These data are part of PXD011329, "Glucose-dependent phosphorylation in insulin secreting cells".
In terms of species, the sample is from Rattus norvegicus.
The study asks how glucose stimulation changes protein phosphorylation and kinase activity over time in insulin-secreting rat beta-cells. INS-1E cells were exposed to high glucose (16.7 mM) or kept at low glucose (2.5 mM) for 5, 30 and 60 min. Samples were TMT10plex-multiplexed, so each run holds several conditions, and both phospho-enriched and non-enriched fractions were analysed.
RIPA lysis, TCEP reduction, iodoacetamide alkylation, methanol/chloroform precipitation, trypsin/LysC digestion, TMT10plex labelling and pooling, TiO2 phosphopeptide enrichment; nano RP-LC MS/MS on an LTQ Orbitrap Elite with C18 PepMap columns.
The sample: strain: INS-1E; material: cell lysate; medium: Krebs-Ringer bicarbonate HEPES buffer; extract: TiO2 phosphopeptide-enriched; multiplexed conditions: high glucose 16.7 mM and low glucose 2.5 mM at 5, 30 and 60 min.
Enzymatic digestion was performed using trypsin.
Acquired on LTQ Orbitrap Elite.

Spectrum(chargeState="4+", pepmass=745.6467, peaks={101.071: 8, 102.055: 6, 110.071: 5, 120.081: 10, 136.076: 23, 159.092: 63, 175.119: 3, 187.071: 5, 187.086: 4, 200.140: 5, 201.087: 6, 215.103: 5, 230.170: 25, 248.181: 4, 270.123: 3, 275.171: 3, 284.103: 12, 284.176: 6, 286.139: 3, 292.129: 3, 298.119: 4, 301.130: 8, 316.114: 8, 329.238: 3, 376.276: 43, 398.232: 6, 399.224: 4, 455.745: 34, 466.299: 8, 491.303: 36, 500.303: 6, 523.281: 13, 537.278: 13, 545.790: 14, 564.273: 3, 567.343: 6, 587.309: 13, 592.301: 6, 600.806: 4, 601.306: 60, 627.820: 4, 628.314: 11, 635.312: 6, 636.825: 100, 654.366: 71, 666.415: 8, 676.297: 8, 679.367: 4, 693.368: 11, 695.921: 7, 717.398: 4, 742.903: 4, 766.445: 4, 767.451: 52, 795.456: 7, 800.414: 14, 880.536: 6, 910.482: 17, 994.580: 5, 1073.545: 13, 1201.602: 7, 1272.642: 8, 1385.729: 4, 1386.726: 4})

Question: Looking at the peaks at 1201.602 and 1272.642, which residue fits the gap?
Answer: Delta = 71.040; match: alanine (A) (residue mass 71.037).

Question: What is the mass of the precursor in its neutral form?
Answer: 2978.558 Da, obtained as 4 × (m/z − 1.00728).

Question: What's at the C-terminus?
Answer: K = lysine.

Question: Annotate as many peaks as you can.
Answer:
376.276  y1
491.303  y2
654.366  y3
767.451  y4
880.536  y5
994.580  y6
329.238  b1
466.299  b2
567.343  b3
284.176  b3^2+
666.415  b4
795.456  b5
398.232  b5^2+
910.482  b6
455.745  b6^2+
1073.545  b7
537.278  b7^2+
1201.602  b8
601.306  b8^2+
1272.642  b9
636.825  b9^2+
1385.729  b10
693.368  b10^2+
742.903  b11^2+
800.414  b12^2+
275.171  b3-18^2+
592.301  b8-18^2+
627.820  b9-18^2+
628.314  b9-17^2+
187.071  internal-DA
201.087  internal-AE
215.103  internal-VD
286.139  internal-VDA
292.129  internal-YQ
301.130  internal-WN
316.114  internal-DAE
399.224  internal-AIVD
101.071  immonium Q
102.055  immonium E
110.071  immonium H
136.076  immonium Y
159.092  immonium W
230.170  whole tag
1386.726  b10 iso1

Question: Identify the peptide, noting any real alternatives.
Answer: (+229.16)-VHTVEDYQAIVDAEWNILYDK(+229.16)
Probability: 99%

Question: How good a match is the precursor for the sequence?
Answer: m/z calculated: 745.6431. Resulting error: +4.9 ppm.

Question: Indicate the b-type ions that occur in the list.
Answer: b1, b2, b3, b4, b5, b6, b7, b8, b9, b10, b11 and b12.

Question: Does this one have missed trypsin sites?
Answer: None were missed.